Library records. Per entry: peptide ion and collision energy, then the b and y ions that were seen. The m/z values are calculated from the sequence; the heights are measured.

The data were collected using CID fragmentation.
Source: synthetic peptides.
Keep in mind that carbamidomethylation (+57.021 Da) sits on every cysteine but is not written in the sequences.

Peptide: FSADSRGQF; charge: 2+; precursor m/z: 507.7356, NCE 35
166.09[9] "y1"
235.11[31] "b2"
254.14[1] "y4^2"
294.14[3] "y2"
297.65[2] "y5^2"
306.14[3] "b3"
332.66[1] "b6^2"
351.17[3] "y3"
361.17[6] "b7^2"
390.69[18] "y7^2"
421.17[21] "b4"
425.20[40] "b8^2"
434.20[14] "y8^2"
594.30[30] "y5"
664.30[13] "b6"
709.33[36] "y6"
721.33[6] "b7"
780.36[100] "y7"
849.38[32] "b8"
867.40[23] "y8"

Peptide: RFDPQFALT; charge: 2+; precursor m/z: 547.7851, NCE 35
233.15[3] "y2"
304.19[1] "y3"
396.20[2] "b6^2"
419.20[2] "b3"
431.71[28] "b7^2"
451.26[1] "y4"
488.26[100] "b8^2"
516.26[1] "b4"
644.32[2] "b5"
791.38[4] "b6"
862.42[20] "b7"
975.50[4] "b8"

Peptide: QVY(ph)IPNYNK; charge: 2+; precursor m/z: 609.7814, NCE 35
228.13[2] "b2"
261.16[3] "y2"
424.22[4] "y3"
471.16[1] "b3"
496.22[3] "y7^2"
538.26[3] "y4"
545.75[1] "y8^2"
584.25[4] "b4"
635.31[100] "y5"
748.40[4] "y6"
991.43[13] "y7"

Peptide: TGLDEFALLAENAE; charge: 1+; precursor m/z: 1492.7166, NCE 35
646.30[1] "y6"
734.34[2] "b7"
759.39[5] "y7"
830.43[2] "y8"
847.42[9] "b8"
960.50[25] "b9"
977.49[3] "y9"
1031.54[18] "b10"
1160.58[20] "b11"
1221.56[2] "y11"
1274.63[22] "b12"
1345.66[100] "b13"

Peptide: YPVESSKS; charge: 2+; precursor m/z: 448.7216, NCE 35
234.14[6] "y2"
261.12[23] "b2"
318.66[5] "y6^2"
321.18[3] "y3"
360.19[10] "b3"
367.19[100] "y7^2"
396.20[25] "b7^2"
408.21[19] "y4"
489.23[7] "b4"
537.25[22] "y5"
576.27[8] "b5"
636.32[45] "y6"
663.30[16] "b6"
733.37[26] "y7"
791.39[15] "b7"

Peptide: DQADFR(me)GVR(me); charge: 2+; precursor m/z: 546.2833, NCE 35
189.13[4] "y1"
244.09[2] "b2"
331.71[70] "y5^2"
345.22[5] "y3"
389.22[3] "y6^2"
424.74[3] "y7^2"
430.16[2] "b4"
452.22[2] "b8^2"
488.77[100] "y8^2"
515.34[1] "y4"
662.41[1] "y5"
747.34[1] "b6"
903.43[6] "b8"

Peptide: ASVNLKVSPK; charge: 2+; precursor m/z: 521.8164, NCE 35
159.08[5] "b2"
244.17[30] "y2"
258.14[2] "b3"
331.20[47] "y3"
336.23[2] "y6^2"
372.19[5] "b4"
393.25[23] "y7^2"
400.24[2] "b8^2"
430.27[27] "y4"
442.78[100] "y8^2"
448.76[4] "b9^2"
485.27[19] "b5"
486.30[62] "y9^2"
558.36[41] "y5"
613.37[6] "b6"
671.45[28] "y6"
712.44[36] "b7"
785.49[56] "y7"
799.47[28] "b8"
884.56[14] "y8"
896.52[10] "b9"